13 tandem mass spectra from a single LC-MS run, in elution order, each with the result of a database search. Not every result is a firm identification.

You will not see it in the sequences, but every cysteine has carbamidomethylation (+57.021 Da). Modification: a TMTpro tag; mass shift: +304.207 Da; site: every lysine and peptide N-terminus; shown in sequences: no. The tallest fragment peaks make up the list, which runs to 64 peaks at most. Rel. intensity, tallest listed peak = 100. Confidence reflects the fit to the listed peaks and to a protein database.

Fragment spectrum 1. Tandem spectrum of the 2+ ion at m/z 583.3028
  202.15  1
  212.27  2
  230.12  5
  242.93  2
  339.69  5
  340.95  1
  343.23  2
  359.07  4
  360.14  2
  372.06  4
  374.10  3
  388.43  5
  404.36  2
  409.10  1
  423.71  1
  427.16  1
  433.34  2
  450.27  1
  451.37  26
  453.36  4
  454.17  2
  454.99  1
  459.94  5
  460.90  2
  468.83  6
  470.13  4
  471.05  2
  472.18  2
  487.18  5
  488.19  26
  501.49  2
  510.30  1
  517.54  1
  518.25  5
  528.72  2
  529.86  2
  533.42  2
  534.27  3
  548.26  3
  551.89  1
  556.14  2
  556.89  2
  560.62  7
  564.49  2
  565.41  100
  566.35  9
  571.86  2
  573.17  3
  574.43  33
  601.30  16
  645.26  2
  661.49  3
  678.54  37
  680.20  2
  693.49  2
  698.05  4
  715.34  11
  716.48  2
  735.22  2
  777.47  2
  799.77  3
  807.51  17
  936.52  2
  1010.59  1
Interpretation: no confident match
Neutral mass: 1164.591 Da

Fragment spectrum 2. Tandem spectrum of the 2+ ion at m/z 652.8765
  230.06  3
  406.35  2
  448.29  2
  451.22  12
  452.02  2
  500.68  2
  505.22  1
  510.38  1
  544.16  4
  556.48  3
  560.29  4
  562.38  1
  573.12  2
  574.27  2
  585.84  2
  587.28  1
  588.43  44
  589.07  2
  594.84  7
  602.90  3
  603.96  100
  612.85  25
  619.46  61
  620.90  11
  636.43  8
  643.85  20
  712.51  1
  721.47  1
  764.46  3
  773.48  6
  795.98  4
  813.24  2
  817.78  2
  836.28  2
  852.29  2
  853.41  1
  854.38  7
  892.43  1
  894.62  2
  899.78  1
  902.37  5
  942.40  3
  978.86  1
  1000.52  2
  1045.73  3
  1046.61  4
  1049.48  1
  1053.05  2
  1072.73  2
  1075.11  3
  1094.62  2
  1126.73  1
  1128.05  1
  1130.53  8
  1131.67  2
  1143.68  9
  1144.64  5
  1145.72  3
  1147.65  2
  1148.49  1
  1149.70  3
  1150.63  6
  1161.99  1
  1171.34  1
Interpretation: no peptide assigned
Neutral mass: 1303.738 Da

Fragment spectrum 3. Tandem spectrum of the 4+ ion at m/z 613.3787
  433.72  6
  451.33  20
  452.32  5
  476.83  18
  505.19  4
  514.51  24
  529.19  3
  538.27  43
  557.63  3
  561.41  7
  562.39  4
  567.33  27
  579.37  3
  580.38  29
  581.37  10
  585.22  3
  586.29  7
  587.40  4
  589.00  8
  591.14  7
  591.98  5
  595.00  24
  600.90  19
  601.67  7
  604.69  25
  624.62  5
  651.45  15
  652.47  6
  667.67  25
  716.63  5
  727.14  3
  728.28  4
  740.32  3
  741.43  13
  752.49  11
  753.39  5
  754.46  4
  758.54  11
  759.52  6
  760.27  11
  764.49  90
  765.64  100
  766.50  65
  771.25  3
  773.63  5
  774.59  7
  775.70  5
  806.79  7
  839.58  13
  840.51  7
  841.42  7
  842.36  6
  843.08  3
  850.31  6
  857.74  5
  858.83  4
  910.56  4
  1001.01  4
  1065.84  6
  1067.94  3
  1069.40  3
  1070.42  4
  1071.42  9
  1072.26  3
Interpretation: KKEELASTAEK
ID confidence: very high, 99%
Chemical formula: C84[13C]28H192N18[15N]8O32
Precursor error: -1.7 ppm
Organism: Homo sapiens
Neutral mass: 2449.486 Da
Fragment matches: 538.27 (b6^3), 580.38 (y2), 567.33 (b7^3), 667.67 (b10^3), 514.51 (b5^3), 451.33 (y1), 600.90 (b8^3), 651.45 (y3), 839.58 (y5), 752.49 (y4), 581.37 (y2 13C), 840.51 (y5 13C), 652.47 (y3 13C), 452.32 (y1 13C), 753.39 (y4 13C), 910.56 (y6)

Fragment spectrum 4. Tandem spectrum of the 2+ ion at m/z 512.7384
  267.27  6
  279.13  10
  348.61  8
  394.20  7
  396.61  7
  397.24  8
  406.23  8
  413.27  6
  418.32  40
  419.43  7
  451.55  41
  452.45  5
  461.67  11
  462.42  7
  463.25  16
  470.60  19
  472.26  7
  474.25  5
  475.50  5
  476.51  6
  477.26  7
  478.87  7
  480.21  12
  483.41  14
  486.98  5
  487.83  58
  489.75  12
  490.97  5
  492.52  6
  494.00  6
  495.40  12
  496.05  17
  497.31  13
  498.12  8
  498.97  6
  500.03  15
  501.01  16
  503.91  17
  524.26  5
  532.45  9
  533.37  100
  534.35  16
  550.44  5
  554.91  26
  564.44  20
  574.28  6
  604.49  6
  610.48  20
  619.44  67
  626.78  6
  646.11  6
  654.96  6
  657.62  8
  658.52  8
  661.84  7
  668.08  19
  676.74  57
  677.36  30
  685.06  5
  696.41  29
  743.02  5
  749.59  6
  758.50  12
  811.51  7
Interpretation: no reliable match
Neutral mass: 1023.462 Da

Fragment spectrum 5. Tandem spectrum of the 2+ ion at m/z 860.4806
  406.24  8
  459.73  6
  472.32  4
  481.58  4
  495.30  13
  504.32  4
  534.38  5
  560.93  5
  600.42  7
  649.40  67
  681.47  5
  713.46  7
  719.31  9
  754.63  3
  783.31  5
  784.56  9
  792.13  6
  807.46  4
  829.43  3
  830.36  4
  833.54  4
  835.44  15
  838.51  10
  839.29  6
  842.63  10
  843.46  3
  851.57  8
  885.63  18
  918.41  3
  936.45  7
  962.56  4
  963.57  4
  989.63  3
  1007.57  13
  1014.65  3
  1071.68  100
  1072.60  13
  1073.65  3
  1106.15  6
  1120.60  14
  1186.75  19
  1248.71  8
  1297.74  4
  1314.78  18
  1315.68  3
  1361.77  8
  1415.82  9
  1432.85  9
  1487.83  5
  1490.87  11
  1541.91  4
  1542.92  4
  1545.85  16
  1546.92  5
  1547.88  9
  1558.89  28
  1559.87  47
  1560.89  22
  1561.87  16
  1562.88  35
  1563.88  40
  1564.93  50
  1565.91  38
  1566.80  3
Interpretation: TQDGETALQLAIR
ID confidence: very high, 99%
Chemical formula: C67[13C]7H127N19[15N]2O25
Precursor error: -1.2 ppm
Organism: Homo sapiens
Neutral mass: 1718.947 Da
Fragment matches: 1071.68 (y10), 649.40 (b3), 1186.75 (y11), 885.63 (y8), 1314.78 (y12), 1545.85 (b12), 835.44 (b5), 1120.60 (b8), 1007.57 (b7), 1072.60 (y10 13C), 1415.82 (b11-17), 784.56 (y7), 1432.85 (b11), 1248.71 (b9), 1361.77 (b10), 851.57 (precursor-18^2), 406.24 (b1), 713.46 (y6), 600.42 (y5), 936.45 (b6), 534.38 (b2), 1546.92 (b12 13C), 1297.74 (y12-17), 472.32 (y4), 807.46 (a5), 1014.65 (y9), 1315.68 (y12 13C), 918.41 (b6-18), 989.63 (b7-18)

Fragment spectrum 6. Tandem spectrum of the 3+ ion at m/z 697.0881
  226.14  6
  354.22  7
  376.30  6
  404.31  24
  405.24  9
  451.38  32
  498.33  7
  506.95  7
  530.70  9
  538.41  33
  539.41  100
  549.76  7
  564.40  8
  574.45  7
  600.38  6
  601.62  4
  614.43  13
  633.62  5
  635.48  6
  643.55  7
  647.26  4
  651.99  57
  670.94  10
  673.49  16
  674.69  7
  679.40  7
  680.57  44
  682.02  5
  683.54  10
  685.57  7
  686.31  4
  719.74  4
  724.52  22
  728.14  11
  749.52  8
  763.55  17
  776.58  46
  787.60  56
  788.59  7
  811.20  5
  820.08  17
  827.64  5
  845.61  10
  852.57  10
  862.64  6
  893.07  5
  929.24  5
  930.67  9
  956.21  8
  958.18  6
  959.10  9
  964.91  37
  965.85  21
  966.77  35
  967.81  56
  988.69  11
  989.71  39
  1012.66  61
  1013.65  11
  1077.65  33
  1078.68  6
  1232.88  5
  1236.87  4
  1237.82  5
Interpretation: MTKEELNALK
ID confidence: high, 90%
Chemical formula: C74[13C]21H164N16[15N]6O26S
Precursor error: -0.5 ppm
Organism: Homo sapiens
Neutral mass: 2088.242 Da
Fragment matches: 451.38 (y1), 763.55 (b8^2), 820.08 (b9^2), 614.43 (b5^2), 728.14 (b7^2), 845.61 (y5-17), 670.94 (b6^2), 749.52 (y4), 564.40 (y2), 226.14 (y1^2), 862.64 (y5), 635.48 (y3), 827.64 (y9^2)

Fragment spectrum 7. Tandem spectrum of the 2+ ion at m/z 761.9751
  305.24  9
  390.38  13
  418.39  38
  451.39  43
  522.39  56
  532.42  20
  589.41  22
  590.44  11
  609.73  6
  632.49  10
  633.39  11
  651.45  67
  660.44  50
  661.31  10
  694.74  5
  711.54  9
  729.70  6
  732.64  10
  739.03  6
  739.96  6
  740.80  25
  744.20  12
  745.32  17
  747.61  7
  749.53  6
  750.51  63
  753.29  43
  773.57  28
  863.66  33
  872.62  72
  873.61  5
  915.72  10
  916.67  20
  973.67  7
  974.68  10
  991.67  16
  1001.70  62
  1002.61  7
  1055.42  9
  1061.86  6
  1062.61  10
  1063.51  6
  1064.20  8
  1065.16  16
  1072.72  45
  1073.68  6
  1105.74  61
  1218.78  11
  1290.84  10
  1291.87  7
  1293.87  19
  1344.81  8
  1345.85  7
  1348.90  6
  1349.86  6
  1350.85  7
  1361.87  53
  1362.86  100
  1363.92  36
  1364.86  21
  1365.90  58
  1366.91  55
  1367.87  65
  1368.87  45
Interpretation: LNQLVEAK
ID confidence: very high, 99%
Chemical formula: C56[13C]14H121N13[15N]4O19
Precursor error: -1.3 ppm
Organism: Homo sapiens
Neutral mass: 1521.936 Da
Fragment matches: 872.62 (b5), 651.45 (y3), 750.51 (y4), 1001.70 (b6), 1105.74 (y7), 522.39 (y2), 660.44 (b3), 1072.72 (b7), 451.39 (y1), 753.29 (precursor-18^2), 418.39 (b1), 863.66 (y5), 773.57 (b4), 532.42 (b2), 991.67 (y6), 390.38 (a1), 633.39 (y3-18), 974.68 (y6-17), 632.49 (a3), 661.31 (b3 13C), 1002.61 (b6 13C), 1073.68 (b7 13C), 873.61 (b5 13C)

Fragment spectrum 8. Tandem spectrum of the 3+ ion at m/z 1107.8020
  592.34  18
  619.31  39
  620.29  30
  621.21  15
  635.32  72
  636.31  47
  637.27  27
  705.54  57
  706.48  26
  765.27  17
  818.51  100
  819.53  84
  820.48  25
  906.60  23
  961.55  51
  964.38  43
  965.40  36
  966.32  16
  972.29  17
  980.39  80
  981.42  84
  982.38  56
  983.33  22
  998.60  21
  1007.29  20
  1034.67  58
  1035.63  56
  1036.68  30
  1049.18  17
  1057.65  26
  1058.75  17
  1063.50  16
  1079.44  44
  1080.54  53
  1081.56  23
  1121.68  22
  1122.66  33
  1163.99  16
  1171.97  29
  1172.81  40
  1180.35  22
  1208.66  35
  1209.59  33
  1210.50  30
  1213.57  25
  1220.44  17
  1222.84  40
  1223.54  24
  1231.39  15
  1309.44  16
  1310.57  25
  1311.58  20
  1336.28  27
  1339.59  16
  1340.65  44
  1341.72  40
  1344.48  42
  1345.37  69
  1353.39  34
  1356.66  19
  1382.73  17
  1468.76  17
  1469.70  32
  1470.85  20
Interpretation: TGEILSESSMENDDEATEVTDEPM(+15.99)EQD
ID confidence: high, 90%
Chemical formula: C126[13C]7H210N30[15N]2O62S2
Precursor error: -1.2 ppm
Organism: Homo sapiens
Neutral mass: 3320.384 Da
Fragment matches: 818.51 (b5), 980.39 (y8), 635.32 (y5), 1034.67 (b7), 705.54 (b4), 1079.44 (y9), 1344.48 (b22^2), 1208.66 (b9 or y10), 706.48 (b4 13C), 1057.65 (b17^2), 1121.68 (b8), 1007.29 (b16^2), 592.34 (b3), 1468.76 (b11), 1309.44 (y11), 1339.59 (b10)

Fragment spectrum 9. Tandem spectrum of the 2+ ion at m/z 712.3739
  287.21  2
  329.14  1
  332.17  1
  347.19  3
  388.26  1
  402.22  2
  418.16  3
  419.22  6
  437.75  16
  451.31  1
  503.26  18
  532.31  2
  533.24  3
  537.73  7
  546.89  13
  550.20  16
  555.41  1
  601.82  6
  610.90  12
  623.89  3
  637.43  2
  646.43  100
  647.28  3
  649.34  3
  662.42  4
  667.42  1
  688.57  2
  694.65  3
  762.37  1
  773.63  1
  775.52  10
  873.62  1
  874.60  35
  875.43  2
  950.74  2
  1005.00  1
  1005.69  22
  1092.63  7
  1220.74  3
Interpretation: not identified
Neutral mass: 1422.733 Da

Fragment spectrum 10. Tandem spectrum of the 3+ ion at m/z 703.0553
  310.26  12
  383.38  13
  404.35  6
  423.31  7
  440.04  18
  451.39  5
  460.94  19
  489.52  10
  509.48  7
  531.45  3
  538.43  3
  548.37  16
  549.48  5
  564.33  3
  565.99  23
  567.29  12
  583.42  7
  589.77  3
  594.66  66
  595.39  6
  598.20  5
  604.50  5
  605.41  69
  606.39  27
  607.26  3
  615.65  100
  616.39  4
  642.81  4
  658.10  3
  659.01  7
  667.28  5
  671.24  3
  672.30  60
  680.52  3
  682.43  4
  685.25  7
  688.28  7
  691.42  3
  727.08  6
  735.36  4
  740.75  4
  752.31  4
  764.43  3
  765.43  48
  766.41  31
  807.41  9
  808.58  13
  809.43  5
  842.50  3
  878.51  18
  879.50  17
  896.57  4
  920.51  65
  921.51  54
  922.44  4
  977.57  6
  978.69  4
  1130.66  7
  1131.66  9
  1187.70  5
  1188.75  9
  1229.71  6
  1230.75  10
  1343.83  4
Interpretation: unidentified
Neutral mass: 2106.144 Da

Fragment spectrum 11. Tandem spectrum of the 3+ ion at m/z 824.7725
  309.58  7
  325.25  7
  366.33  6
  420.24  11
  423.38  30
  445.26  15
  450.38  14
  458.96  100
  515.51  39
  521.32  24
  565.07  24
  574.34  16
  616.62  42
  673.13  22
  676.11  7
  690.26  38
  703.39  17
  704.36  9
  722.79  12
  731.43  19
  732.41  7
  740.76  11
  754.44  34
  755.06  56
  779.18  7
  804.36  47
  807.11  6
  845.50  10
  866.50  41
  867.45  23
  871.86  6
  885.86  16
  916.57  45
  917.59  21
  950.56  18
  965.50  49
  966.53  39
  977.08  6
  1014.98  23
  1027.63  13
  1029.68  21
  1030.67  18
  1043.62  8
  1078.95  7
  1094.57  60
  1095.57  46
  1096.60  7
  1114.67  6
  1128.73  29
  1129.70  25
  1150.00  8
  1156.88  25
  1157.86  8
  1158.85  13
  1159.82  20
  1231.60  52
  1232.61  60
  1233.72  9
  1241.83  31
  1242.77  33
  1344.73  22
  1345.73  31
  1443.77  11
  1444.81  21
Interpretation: DTPLNAIVIHEVYEEGAAAR
ID confidence: very high, 99%
Chemical formula: C103[13C]7H175N27[15N]2O35
Precursor error: -1.0 ppm
Organism: Homo sapiens
Neutral mass: 2471.296 Da
Fragment matches: 458.96 (b6^2), 1094.57 (y10), 1231.60 (y11), 965.50 (y9), 804.36 (b12^2), 1095.57 (y10 13C), 916.57 (b6), 616.62 (y11^2), 866.50 (y8), 515.51 (b7^2), 966.53 (y9 13C), 690.26 (b10^2), 754.44 (b11^2), 1241.83 (b9), 423.38 (b5^2), 1128.73 (b8), 1129.70 (b8 13C), 521.32 (b2), 565.07 (b8^2), 867.45 (y8 13C), 1014.98 (b15^2), 1344.73 (y12), 673.13 (y12^2), 1029.68 (b7), 917.59 (b6 13C), 731.43 (b4), 703.39 (y7), 574.34 (y6), 885.86 (b13^2), 445.26 (y5), 722.79 (y13^2), 1443.77 (y13), 420.24 (b1), 845.50 (b5), 704.36 (y7 13C), 1150.00 (b19^2), 732.41 (b4 13C), 1078.95 (b17^2), 779.18 (y14^2), 366.33 (b4^2), 871.86 (y16^2)

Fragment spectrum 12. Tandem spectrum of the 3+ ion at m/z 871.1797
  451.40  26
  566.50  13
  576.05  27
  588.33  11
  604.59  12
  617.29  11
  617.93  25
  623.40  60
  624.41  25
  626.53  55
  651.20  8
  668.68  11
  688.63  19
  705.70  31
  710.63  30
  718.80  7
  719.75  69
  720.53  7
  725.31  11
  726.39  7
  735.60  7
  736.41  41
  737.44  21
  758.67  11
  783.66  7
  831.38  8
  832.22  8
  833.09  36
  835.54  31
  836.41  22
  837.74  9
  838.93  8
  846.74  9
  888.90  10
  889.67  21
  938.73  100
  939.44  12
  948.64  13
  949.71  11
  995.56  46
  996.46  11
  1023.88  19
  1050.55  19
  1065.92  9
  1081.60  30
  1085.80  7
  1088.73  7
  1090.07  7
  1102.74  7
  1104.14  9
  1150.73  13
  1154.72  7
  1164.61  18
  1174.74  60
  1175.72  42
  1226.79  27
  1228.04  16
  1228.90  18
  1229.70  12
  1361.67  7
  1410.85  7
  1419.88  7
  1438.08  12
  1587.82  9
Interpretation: KNEGLTWPELVIGDK
ID confidence: very high, 99%
Chemical formula: C101[13C]21H198N22[15N]6O33
Precursor error: -1.1 ppm
Organism: Homo sapiens
Neutral mass: 2610.517 Da
Fragment matches: 938.73 (b11^2), 719.75 (b7^2), 623.40 (y3), 1174.74 (y8), 626.53 (b6^2), 995.56 (b12^2), 1175.72 (y8 13C), 736.41 (y4), 835.54 (y5), 710.63 (b7-18^2), 1081.60 (b14^2), 576.05 (b5^2), 451.40 (y1), 624.41 (y3 13C), 737.44 (y4 13C), 1023.88 (b13^2), 1150.73 (b5), 566.50 (y2), 948.64 (y6), 588.33 (y8^2), 888.90 (b10^2), 1419.88 (b7-18)

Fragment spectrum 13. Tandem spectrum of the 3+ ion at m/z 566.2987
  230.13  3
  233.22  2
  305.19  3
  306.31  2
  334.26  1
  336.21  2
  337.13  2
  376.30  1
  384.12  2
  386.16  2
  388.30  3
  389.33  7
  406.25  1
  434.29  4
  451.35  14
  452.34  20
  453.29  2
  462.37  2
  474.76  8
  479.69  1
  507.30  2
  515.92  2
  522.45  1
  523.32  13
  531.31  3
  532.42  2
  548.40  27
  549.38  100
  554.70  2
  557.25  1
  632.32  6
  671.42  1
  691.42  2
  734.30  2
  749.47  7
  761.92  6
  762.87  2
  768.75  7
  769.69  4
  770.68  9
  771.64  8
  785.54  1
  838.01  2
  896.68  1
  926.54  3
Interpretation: unassigned
Neutral mass: 1695.874 Da

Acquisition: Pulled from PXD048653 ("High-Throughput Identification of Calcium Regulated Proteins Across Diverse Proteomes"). The sample analysed here came from Homo sapiens. The sample: strain: HEK293T; material: cell lysate, soluble fraction after heating; treatment: thermal gradient 42-62 °C (PISA); fraction: 2. Proteins were digested with trypsin. The mass spectrometer used was Orbitrap Eclipse, with CID as the fragmentation method. Fragment m/z values are accurate only to about 0.5.